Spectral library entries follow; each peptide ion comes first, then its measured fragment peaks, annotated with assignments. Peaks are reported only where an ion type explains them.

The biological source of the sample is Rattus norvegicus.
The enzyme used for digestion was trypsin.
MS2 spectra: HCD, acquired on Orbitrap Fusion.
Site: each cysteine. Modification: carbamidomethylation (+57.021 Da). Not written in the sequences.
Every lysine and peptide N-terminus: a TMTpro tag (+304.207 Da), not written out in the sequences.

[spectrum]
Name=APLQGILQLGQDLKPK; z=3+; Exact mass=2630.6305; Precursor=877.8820
#Product m/z|int|assignment
305.21|491|whole tag
339.20|93|internal-PLQ
348.26|399|a1
376.25|963|b1
396.22|92|internal-PLQG
451.32|653|y1
490.84|72|y3(2+)
509.31|74|internal-PLQGI
548.37|1000|y2
586.39|212|b3
697.44|88|y7(2+)
714.45|127|b4
753.98|71|y8(2+)
771.47|226|b5
856.55|82|a6
884.55|195|b6
997.64|88|b7
1042.64|123|b14(2+)
1093.76|76|y4
1125.69|96|b8
1238.77|178|b9
1393.86|77|y7
Assignment confidence: almost certain

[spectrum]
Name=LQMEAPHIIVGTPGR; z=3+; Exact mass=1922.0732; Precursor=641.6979
#Product m/z|int|assignment
155.08|36|internal-PG
157.11|19|y1-H2O
158.09|53|y1-NH3
175.12|140|y1
199.18|40|internal-II-CO
201.09|19|internal-EA
207.12|453|internal-PH-CO
215.11|36|y2-NH3
223.16|108|internal-HI-CO
227.18|23|internal-II
233.10|21|internal-ME-CO
235.12|564|internal-PH
243.08|27|internal-ME-H2O
251.15|105|internal-HI
260.11|27|internal-QM
261.09|100|internal-ME
305.21|59|whole tag
306.16|56|internal-APH
312.17|440|y3-NH3
329.19|232|y3
332.13|36|internal-MEA
348.20|100|internal-PHI
364.23|33|internal-HII
389.15|32|internal-QME
390.30|81|a1
412.23|19|y4-H2O
418.30|323|b1
419.24|20|internal-APHI
430.24|62|y4
461.29|43|internal-PHII
469.25|60|y5-H2O
475.28|91|y9(2+)
487.26|356|y5
518.36|27|a2
523.81|34|y10(2+)
546.36|638|b2
547.29|33|b7-H2O(2+)
556.30|564|b7(2+)
560.36|22|internal-PHIIV
568.32|41|y6-H2O
569.30|24|y6-NH3
586.33|539|y6
612.84|117|b8(2+)
649.40|61|a3
669.38|48|b9(2+)
677.40|385|b3
681.40|49|y7-H2O
682.39|22|y7-NH3
699.41|1000|y7
744.88|22|y14-NH3(2+)
778.44|79|a4
794.49|39|y8-H2O
806.44|608|b4
812.50|623|y8
849.48|92|a5
859.46|21|b5-H2O
877.48|907|b5
949.56|230|y9
974.53|19|b6
1028.60|18|y10-H2O
1046.61|286|y10
1117.65|101|y11
1246.69|50|y12
1377.73|49|y13
1505.79|36|y14
Assignment confidence: almost certain